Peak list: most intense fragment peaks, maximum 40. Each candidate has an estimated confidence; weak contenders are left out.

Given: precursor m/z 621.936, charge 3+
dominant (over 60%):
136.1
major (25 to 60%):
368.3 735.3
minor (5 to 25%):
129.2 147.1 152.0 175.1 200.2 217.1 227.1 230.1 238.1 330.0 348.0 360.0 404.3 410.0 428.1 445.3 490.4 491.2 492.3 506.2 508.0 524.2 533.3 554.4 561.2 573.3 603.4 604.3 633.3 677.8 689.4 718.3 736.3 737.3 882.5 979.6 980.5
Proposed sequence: AKT(+79.97)PT(+79.97)PEPFDSETRK [0.99]
Modifications: phosphorylation on T3 and phosphorylation on T5 | Chemical formula: C74H120N20O32P2 | Theoretical neutral mass: 1862.7853 Da | Explained intensity: 46% | From protein: Nuclear receptor-binding protein 2 (Nrbp2, Q91V36) | Protein positions: 405-419 | Taxon: Mus musculus
Explained peaks: 147.1 = y1, 152.0 = y2++, 404.3 = y3, 533.3 = y4, 735.3 = y6, 368.3 = y6++, 882.5 = y7, 979.6 = y8, 490.4 = y8++, 200.2 = b2, 129.2 = y1-H2O, 718.3 = y6-NH3, 561.2 = b5-H3PO4, 330.0 = b5++ or b6-H3PO4++, 603.4 = y10++ or y5-NH3, 736.3 = y6 13C, 980.5 = y8 13C

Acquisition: Species of origin: Mus musculus. Acquisition instrument: Orbitrap Fusion Lumos. Fragment m/z values are accurate only to about 0.5.